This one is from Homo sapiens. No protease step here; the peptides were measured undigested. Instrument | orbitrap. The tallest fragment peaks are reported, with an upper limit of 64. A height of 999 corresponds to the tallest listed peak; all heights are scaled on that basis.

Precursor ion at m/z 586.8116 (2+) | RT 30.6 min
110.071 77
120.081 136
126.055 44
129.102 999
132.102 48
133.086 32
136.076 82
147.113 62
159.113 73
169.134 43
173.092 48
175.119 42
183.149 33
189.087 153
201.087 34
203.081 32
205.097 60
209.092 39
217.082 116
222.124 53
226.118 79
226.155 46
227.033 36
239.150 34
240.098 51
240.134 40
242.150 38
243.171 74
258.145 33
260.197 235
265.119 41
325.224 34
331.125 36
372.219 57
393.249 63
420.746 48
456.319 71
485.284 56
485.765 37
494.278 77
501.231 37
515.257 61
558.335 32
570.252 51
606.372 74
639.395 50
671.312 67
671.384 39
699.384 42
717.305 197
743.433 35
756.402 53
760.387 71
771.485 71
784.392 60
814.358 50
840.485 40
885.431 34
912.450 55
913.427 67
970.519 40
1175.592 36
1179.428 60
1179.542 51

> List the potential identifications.
SENKEEPVKL
Probability correct: 0.99

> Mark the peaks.
y1 (132.102), a2 (189.087), b2 (217.082), y2-NH3 (243.171), y2 (260.197), int. PVK (325.224), b3 (331.125), y4 (456.319), int. ENKE (501.231), b5-H2O (570.252), b6 (717.305), b7 (814.358), a8 (885.431), b8 (913.427)

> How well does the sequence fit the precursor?
Calculated m/z 586.8115 implies an error of +0.2 ppm.

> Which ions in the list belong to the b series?
b2, b3, b6, b7 and b8.